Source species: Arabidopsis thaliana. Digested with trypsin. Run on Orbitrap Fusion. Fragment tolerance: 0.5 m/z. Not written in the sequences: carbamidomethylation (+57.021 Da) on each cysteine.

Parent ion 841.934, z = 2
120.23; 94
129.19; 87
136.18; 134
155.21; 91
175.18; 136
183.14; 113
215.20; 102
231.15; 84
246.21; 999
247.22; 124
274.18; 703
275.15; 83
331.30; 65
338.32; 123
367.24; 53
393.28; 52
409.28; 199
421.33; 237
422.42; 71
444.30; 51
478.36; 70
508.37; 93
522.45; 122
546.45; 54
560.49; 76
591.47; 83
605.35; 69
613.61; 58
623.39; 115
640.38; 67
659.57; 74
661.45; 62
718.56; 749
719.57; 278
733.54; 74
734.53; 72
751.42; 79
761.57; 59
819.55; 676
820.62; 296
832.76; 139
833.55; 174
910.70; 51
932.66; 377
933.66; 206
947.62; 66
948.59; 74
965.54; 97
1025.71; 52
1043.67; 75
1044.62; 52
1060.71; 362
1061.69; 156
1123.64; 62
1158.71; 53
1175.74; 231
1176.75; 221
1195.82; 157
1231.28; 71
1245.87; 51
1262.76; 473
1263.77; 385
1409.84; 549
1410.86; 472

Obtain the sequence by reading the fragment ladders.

The precursor ion at m/z 841.934 carries charge 2+, so its neutral mass is 1681.853 Da.

y ladder from the C-terminus, baseline water + proton = 19.018:
y1 175.18: +156.16 = R
y2 338.32: +163.14 = Y
y3 409.28: +70.96 = A
y4 522.45: +113.17 = L/I
y6 718.56: +196.11 = possibly P + V (order not shown)
y7 819.55: +100.99 = T
y8 932.66: +113.11 = L/I
y9 1060.71: +128.05 = K/Q
y10 1175.74: +115.03 = D
y11 1262.76: +87.02 = S
y12 1409.84: +147.08 = F
Interval from the last y ion to the full peptide (MH+): 273.02 = possibly C(+57.02) + L/I, or S + W (order not shown)

The b-ion series, read from the N-terminus, with a start of 1.007 (one proton):
b2 274.18: +273.17 = possibly C(+57.02) + L/I, or S + W (order not shown)
b3 421.33: +147.15 = F
b4 508.37: +87.04 = S
b5 623.39: +115.02 = D
b6 751.42: +128.03 = K/Q
b8 965.54: +214.12 = possibly D + V, or L/I + T (order not shown)

Combined: <273.17>FSD(K/Q)LT<196.11>LAYR. These steps give only the mass of each gap. Each L may be isoleucine.

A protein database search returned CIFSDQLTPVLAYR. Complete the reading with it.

C(+57.02)I accounts for the 273.17 gap (calc. 273.115).
PV accounts for the 196.11 gap (calc. 196.121).
The peptide's calculated mass is 1681.850 Da.

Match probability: 0.99
Ion assignments: F immonium 120.23, Y immonium 136.18, y1 175.18, a2 246.21, b2 274.18, y2 338.32, a3 393.28, y3 409.28, b3 421.33, b3 iso1 422.42, b4 508.37, y4 522.45, b5-H2O 605.35, b5 623.39, y6 718.56, y6 iso1 719.57, b6 751.42, y7 819.55, y7 iso1 820.62, y8 932.66, y8 iso1 933.66, b8-H2O 947.62, b8-NH3 948.59, b8 965.54, y9-NH3 1043.67, y9 1060.71, y9 iso1 1061.69, y10-NH3 1158.71, y10 1175.74, y11-NH3 1245.87, y11 1262.76, y11 iso1 1263.77, y12 1409.84, y12 iso1 1410.86